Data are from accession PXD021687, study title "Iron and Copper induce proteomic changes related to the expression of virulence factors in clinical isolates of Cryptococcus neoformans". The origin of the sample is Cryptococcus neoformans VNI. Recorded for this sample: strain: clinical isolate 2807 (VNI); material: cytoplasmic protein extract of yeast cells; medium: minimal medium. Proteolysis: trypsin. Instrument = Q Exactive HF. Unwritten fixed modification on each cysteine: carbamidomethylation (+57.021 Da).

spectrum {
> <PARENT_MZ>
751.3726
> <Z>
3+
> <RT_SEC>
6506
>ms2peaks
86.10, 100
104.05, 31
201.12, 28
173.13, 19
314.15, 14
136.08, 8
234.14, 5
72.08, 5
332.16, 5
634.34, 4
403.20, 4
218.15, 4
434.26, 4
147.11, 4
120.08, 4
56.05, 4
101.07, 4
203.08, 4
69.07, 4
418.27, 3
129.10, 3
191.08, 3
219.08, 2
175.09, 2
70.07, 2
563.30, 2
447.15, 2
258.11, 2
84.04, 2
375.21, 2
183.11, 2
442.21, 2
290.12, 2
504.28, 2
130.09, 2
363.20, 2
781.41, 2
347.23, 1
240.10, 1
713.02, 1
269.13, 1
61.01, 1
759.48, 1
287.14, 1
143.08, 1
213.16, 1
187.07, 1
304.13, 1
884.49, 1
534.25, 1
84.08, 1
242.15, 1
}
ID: ISMAGLNEHNIQYFAESLSK (confidence 0.99)
PTMs: none; Chemical formula: C99H154N26O32S; Calculated mass: 2251.0943 Da; Precursor mass error: +0.7 ppm; Bond coverage: 11 of 19; Observed mass: 2251.096 Da
Peak assignments:
immonium E-H2O 84.04
immonium K-NH3 84.08
immonium L/I 86.10
immonium Q 101.07
immonium M 104.05
immonium F 120.08
y1-H2O 129.10
y1-NH3 130.09
immonium Y 136.08
y1 147.11
a2 173.13
MA-CO internal 175.09
b2-H2O 183.11
SM-CO internal 191.08
b2 201.12
MA internal 203.08
SM internal 219.08
y2 234.14
IQ internal 242.15
SMA internal 290.12
b3-H2O 314.15
b3 332.16
y3 347.23
a4 375.21
b4 403.20
y4 434.26
b5-H2O 442.21
b10^2 534.25
y5 563.30
y6 634.34
y7 781.41